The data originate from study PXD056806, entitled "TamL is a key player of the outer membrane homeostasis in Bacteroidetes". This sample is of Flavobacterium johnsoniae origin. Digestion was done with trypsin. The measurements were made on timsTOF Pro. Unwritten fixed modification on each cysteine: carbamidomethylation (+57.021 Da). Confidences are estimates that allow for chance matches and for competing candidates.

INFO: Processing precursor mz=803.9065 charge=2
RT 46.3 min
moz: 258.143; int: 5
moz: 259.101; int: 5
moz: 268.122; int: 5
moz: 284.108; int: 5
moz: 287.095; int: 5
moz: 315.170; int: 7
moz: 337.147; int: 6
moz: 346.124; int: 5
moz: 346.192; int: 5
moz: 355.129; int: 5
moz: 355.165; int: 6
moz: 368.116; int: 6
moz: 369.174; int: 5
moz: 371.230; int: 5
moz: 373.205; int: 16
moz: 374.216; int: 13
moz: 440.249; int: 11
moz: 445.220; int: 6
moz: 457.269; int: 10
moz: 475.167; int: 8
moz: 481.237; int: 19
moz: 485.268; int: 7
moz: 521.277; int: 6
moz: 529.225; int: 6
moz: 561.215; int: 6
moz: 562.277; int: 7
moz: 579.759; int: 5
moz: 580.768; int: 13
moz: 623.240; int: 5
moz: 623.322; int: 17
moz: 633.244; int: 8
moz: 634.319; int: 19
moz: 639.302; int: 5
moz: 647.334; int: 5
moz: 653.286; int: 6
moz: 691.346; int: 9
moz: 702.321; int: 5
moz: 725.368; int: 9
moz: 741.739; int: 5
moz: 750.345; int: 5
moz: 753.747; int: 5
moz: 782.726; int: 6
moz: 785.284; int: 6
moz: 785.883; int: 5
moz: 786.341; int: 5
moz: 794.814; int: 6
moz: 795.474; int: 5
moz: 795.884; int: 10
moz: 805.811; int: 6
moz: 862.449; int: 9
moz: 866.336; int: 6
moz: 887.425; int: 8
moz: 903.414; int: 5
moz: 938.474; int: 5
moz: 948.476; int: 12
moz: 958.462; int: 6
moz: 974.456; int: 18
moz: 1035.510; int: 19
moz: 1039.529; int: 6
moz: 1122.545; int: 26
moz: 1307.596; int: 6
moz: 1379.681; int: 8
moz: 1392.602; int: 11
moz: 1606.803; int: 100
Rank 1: LNSGISSSQVNFPEK
Probability: 0.99
Molecular formula: C69H111N19O25 | Monoisotopic mass: 1605.7999 Da | Mass error: -0.9 ppm | Backbone bonds with an ion: 7 of 14 | Protein match: Cu+-exporting ATPase (SAMN05444388_105279, A0A1M5P983)
Interpreted peaks:
| m/z | ion |
|---|---|
| 1606.803 | parent |
| 1122.545 | y10 |
| 1035.510 | y9 |
| 634.319 | y5 |
| 373.205 | y3 |
| 948.476 | y8 |
| 1379.681 | y13 |
| 315.170 | b3 |
| 485.268 | b5 |
| 355.165 | b4-NH3 |
| 258.143 | y2-H2O |